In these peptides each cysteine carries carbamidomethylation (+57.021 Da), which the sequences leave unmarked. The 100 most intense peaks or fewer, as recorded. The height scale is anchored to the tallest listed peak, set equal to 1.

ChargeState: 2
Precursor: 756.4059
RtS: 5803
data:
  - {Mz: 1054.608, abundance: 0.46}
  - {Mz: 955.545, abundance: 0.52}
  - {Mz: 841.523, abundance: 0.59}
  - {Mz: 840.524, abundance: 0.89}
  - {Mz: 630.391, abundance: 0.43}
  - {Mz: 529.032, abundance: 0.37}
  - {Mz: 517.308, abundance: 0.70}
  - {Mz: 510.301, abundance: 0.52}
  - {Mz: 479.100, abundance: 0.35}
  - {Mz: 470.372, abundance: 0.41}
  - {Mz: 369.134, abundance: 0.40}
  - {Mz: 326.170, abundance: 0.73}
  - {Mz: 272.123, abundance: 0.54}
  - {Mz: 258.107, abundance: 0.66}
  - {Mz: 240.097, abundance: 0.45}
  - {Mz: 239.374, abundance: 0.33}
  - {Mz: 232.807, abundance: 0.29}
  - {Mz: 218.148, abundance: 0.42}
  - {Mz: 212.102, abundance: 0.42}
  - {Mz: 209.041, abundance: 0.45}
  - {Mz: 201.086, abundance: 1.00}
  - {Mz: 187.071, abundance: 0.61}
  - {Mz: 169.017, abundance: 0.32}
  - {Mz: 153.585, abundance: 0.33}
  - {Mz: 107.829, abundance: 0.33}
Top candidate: EGAEAVDPLLWLAK (0.99)
Modifications: none
Chemical formula: C70H110N16O21
Calculated monoisotopic mass: 1510.8031 Da
Precursor mass error: -3.9 ppm
Intensity explained: 71%
Bond coverage: 8 of 13
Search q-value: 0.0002
Protein match: Putative Murein hydrolase EnvC (NITMOv2_3559, A0A0K2GG90)
Protein positions: 379-392
Stretches of unproven order: E1-G2, E4-A5, P8-L9, W11-L12, A13-K14
Assignments:
187.07 b2
201.09 int(AE)
218.15 y2
240.10 b3-18
258.11 b3
272.12 int(AEA)
326.17 int(DPL)
369.13 b4-18
510.30 int(PLLW)
517.31 y4
630.39 y5
840.52 y7
841.52 y7 M+1
955.55 y8
1054.61 y9

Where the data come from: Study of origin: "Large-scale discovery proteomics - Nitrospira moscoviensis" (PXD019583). Organism of origin: Nitrospira moscoviensis. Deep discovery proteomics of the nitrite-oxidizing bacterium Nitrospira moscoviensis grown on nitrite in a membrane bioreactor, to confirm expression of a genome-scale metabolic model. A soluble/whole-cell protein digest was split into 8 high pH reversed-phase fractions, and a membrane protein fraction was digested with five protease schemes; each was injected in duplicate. Recorded for this sample: run type: fraction series; strain: M-1; genome: NZ_CP011801.1; material: cells; medium: NOB mineral salts medium with nitrite; setting: membrane bioreactor, steady state; extract: soluble protein fraction, high pH reversed-phase fractionated; fraction: high pH fraction 5. The proteins underwent trypsin digestion. The mass spectrometer used for acquisition was Q Exactive.